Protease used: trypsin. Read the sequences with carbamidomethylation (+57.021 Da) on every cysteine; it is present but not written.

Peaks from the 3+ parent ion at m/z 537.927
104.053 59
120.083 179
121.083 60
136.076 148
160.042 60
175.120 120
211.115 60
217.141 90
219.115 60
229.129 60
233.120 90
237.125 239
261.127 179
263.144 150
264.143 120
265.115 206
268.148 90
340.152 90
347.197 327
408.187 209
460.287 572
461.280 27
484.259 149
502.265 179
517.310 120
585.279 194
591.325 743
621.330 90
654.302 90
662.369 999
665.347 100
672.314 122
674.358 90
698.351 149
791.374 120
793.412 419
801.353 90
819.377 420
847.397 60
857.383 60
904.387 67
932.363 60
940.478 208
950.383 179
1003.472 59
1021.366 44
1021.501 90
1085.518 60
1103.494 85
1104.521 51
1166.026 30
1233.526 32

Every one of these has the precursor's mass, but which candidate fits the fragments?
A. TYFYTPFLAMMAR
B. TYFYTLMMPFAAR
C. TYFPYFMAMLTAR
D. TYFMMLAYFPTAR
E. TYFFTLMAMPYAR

Answer: C
Per candidate, the matched b and y ions number 3 for A, 2 for B, 8 for C, 3 for D and 2 for E.

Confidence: secure
Assigned peaks: 104.053 = imm. M, 120.083 = imm. F, 136.076 = imm. Y, 175.120 = y1, 229.129 = y2-NH3, 237.125 = a2, 460.287 = y4, 591.325 = y5, 654.302 = b5-H2O, 662.369 = y6, 672.314 = b5, 793.412 = y7, 819.377 = b6, 940.478 = y8